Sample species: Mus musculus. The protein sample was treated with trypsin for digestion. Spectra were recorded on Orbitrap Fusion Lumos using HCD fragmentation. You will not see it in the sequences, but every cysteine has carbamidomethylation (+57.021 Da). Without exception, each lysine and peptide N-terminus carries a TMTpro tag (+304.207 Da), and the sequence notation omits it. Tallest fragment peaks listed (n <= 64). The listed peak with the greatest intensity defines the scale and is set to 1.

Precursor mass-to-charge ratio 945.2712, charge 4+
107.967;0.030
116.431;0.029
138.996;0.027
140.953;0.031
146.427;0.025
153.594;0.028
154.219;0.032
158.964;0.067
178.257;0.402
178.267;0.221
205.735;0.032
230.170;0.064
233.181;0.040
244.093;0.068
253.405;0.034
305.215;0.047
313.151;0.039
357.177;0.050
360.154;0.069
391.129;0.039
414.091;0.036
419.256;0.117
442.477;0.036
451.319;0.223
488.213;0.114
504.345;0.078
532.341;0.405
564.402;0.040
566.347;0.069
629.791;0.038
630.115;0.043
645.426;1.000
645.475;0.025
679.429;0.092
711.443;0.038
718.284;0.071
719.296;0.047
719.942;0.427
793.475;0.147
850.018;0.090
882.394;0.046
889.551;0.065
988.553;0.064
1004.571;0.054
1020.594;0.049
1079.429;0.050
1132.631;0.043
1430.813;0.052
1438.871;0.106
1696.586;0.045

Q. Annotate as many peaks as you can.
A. [(244.093, "int DQ"), (305.215, "whole tag"), (357.177, "int LNE"), (360.154, "int PFD"), (391.129, "int DQM[Oxidation]"), (419.256, "b1"), (451.319, "y1"), (488.213, "int PFDQ"), (504.345, "a2"), (532.341, "b2"), (566.347, "y2"), (645.426, "b3"), (679.429, "y3"), (719.942, "y7(2+)"), (793.475, "y8(2+)"), (850.018, "y9(2+)"), (889.551, "b5"), (1004.571, "b6"), (1132.631, "b7"), (1438.871, "y7")]

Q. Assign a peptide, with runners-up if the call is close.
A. NIIPFDQM[Oxidation]TIDDLNEIFPETKLDK
Confidence: 99%
Not ruled out: n/a

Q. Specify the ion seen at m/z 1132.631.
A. m/z 1132.631 is identified as b7, representing the first 7 residues (NIIPFDQ), charge 1+.